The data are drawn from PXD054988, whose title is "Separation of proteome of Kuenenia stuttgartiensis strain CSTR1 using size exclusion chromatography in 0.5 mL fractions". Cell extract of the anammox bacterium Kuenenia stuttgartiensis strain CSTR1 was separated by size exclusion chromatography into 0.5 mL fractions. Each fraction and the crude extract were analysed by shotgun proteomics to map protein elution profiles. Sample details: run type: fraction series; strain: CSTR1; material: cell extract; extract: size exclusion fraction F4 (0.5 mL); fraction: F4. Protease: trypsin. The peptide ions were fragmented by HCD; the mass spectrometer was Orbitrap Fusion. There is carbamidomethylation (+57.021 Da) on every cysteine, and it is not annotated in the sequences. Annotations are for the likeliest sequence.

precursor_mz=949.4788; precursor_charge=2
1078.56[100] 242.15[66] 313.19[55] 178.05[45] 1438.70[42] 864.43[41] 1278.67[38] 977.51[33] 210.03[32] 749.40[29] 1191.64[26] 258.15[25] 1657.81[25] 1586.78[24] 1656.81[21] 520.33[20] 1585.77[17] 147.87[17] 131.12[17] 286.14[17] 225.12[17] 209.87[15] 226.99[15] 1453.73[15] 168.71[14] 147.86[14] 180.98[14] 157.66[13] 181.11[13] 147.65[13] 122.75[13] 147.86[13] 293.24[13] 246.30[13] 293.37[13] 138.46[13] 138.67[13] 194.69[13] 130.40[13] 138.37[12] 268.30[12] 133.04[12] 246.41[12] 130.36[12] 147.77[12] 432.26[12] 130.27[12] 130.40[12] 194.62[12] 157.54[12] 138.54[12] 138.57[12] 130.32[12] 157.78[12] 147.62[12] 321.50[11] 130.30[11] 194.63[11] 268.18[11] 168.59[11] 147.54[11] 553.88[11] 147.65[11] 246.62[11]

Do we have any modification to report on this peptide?
No modification to report.

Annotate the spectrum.
133.04,C(cam) immonium
225.12,b2-NH3
242.15,b2
313.19,b3
520.33,y4
749.40,y6
864.43,y7
977.51,y8
1078.56,y9
1191.64,y10
1278.67,y11
1438.70,y12
1585.77,y13
1586.78,y13 isotope
1656.81,y14
1657.81,y14 isotope

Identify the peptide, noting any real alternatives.
  LQAFCSITIDNDFVVR (prob. 99%)

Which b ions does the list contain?
b2 and b3.

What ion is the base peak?
What appears at m/z 1078.56 is y9, namely the last 9 residues (TIDNDFVVR), charge 1+.